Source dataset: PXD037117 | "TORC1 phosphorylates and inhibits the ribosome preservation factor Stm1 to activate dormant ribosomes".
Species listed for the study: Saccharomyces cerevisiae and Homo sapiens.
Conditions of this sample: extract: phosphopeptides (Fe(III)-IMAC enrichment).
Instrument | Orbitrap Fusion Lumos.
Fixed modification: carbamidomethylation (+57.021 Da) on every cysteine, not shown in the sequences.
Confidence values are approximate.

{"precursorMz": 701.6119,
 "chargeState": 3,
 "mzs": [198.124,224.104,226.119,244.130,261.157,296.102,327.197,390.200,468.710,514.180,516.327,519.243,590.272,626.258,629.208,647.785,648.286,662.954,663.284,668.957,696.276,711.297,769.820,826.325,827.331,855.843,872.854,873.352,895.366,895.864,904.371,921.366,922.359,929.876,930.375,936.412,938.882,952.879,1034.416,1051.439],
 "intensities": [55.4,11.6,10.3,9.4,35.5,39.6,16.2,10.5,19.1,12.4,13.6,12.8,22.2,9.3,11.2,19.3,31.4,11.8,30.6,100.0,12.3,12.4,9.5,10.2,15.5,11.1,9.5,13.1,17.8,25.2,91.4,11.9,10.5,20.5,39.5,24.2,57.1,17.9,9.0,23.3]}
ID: KS[+79.9663]PGDEDDKDCKEEENK
Assignment confidence: secure
Could also be: none found
Formula: C79H128N23O40PS
Peak assignments: 261.157 is y2 +NK | 390.200 is y3 +E | 519.243 is y4 +E | 648.286 is y5 +E | 936.412 is y7 +CK | 468.710 is y7++ | 1051.439 is y8 +D | 590.272 is y9++ +K | 647.785 is y10++ +D | 769.820 is y12++ +ED | 827.331 is y13++ +D | 855.843 is y14++ +G | 904.371 is y15++ +P | 296.102 is b2 +KS[+79.9663] | 244.130 is y2-NH3 | 895.366 is y15-H2O++ | 895.864 is y15-NH3++ | 938.882 is y16-H3PO4++ | 198.124 is b2-H3PO4 | 711.297 is b7-H3PO4 | 826.325 is b8-H3PO4 | 872.854 is b15-H3PO4++ | 929.876 is b16-H3PO4++ | 668.957 is prec-H3PO4+++ | 514.180 is int. PGDED | 629.208 is int. PGDEDD | 873.352 is b15-H3PO4++ iso1 | 930.375 is b16-H3PO4++ iso1